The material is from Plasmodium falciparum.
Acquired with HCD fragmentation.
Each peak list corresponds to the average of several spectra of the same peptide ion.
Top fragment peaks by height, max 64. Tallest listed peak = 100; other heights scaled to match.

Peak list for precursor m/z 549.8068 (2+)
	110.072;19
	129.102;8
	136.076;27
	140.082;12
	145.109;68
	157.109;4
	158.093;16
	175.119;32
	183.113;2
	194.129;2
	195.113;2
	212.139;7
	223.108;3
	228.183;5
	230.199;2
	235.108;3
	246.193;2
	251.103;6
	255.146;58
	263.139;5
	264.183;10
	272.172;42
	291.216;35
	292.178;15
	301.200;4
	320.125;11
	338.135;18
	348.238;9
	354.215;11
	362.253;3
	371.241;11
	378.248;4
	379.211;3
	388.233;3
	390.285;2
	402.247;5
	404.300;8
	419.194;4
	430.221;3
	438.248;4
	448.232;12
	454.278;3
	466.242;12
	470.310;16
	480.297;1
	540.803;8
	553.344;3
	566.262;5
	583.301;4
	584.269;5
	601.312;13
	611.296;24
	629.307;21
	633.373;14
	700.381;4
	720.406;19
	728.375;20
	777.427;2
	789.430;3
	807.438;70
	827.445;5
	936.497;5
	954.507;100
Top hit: (+144.10)-FSSYVVPR [0.99]
Mods: an iTRAQ 4-plex tag on the N-terminus
Elemental formula: C49[13C]3H79N12[15N]O13
Residues the ladder does not order: none
Peaks accounted for: 175.119 = y1 | 272.172 = y2 | 371.241 = y3 | 470.310 = y4 | 633.373 = y5 | 720.406 = y6 | 807.438 = y7 | 292.178 = b1 | 379.211 = b2 | 466.242 = b3 | 629.307 = b4 | 728.375 = b5 | 827.445 = b6 | 157.109 = y1-H2O | 158.093 = y1-NH3 | 255.146 = y2-NH3 | 354.215 = y3-NH3 | 789.430 = y7-H2O | 448.232 = b3-H2O | 611.296 = b4-H2O | 264.183 = a1 | 438.248 = a3 | 601.312 = a4 | 700.381 = a5 | 540.803 = p-H2O^2 | 223.108 = SY-CO internal | 251.103 = SY internal | 263.139 = YV internal | 320.125 = SSY-H2O internal | 338.135 = SSY internal | 136.076 = imm Y | 145.109 = tag ion